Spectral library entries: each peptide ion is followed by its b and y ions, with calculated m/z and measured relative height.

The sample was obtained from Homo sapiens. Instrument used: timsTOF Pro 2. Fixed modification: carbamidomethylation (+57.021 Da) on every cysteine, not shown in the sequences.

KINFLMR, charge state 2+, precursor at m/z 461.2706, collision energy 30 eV
419.243 / 23% [y3]
503.298 / 15% [b4]
566.312 / 21% [y4]
616.382 / 12% [b5]
680.355 / 100% [y5]
747.422 / 9% [b6]
793.439 / 33% [y6]

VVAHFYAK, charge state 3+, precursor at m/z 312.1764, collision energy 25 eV
218.150 / 29% [y2]
333.174 / 41% [y5++]
368.692 / 53% [y6++]
381.213 / 100% [y3]
528.282 / 78% [y4]
665.341 / 18% [y5]
736.378 / 40% [y6]

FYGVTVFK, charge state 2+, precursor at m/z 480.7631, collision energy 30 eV
294.181 / 57% [y2]
494.297 / 45% [y4]
593.366 / 13% [y5]
650.387 / 100% [y6]
813.451 / 43% [y7]